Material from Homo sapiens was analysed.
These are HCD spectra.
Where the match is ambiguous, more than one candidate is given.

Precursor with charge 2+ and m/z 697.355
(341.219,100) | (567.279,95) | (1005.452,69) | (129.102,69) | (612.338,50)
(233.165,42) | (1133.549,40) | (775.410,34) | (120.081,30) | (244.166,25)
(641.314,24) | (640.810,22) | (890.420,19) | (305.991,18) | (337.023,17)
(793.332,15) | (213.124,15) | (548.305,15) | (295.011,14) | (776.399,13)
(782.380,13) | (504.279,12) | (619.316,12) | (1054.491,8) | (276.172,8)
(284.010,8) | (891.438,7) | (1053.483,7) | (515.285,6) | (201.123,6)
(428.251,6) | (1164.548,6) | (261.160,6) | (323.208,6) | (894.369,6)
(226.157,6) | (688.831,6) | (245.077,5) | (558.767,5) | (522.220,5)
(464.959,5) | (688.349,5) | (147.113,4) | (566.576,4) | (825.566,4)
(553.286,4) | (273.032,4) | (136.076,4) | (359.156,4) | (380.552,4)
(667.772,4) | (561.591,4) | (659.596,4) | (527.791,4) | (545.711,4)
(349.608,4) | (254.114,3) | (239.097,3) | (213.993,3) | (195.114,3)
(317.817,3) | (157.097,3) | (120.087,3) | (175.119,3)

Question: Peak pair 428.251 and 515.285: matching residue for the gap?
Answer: The gap equals 87.034 and corresponds to serine (S), which has a residue mass of 87.032.

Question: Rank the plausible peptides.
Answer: LFKDDYPSSPPK
Confidence in the match: confident

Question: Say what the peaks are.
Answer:
341.219 → y3
567.279 → y10++
1005.452 → y9
129.102 → y1-H2O
612.338 → y6
233.165 → a2
1133.549 → y10
775.410 → y7
120.081 → imm. F
244.166 → y2
641.314 → y11++ M+1
640.810 → y11++
890.420 → y8
782.380 → b6
504.279 → b4
619.316 → b5
1054.491 → b9 M+1
276.172 → internal FK
1053.483 → b9
515.285 → y5
428.251 → y4
261.160 → b2
323.208 → y3-H2O
226.157 → y2-H2O
688.831 → parent-NH3++
558.767 → y10-NH3++
522.220 → internal KDDY
688.349 → parent-H2O++
147.113 → y1
136.076 → imm. Y
359.156 → internal KDD
195.114 → internal PP

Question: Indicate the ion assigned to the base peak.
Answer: m/z 341.219 is y3: the last 3 residues (PPK), charge 1+.

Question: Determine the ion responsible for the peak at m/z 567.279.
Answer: m/z 567.279 represents y10++, namely the last 10 residues (KDDYPSSPPK), charge 2+.